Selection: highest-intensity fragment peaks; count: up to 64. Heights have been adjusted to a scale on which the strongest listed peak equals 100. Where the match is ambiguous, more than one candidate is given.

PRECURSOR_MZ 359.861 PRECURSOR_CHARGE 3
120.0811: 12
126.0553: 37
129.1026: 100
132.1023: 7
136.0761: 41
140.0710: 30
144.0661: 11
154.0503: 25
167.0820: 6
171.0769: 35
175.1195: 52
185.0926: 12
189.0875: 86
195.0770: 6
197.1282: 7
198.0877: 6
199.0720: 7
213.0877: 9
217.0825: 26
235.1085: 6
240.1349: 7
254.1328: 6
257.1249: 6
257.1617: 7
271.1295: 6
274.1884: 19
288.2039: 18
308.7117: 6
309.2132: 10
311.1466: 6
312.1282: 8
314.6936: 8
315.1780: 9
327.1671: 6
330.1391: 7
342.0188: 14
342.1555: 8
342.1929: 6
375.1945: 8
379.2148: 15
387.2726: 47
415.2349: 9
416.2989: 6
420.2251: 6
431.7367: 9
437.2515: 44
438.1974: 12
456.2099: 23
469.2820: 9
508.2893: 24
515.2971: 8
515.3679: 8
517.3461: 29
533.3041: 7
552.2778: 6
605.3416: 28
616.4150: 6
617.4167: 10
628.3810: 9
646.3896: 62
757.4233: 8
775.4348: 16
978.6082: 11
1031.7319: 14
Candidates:
- QSKEPAYVR	firm
Modifications: none
Matched intensity: 24%
Bond coverage: 5 of 8
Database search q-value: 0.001
Protein's organism: Homo sapiens
Order taken from the database: Q1-E4
Assigned peaks: 136.08 [immonium Y], 175.12 [y1], 198.09 [b2-H2O], 199.07 [b2-NH3], 257.16 [y2-NH3], 274.19 [y2], 327.17 [b3-NH3], 420.23 [y3-NH3], 437.25 [y3], 456.21 [b4-NH3], 508.29 [y4], 552.28 [b5-H2O], 605.34 [y5]
Looks chimeric with: SESEETRKL, 3+, precursor 360.18. Ions: 132.10 [y1], 217.08 [b2], 416.30 [y3], 517.35 [y4], 646.39 [y5], 775.43 [y6]

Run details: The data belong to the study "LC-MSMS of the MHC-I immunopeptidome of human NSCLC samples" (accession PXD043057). Species: Homo sapiens. Recorded for this sample: material: lung tumor tissue; clinical group: non-small cell lung carcinoma; extract: MHC class I immunoprecipitation (W6/32), eluted peptides. Take into account that no protease digestion was applied to these peptides. Instrument | orbitrap.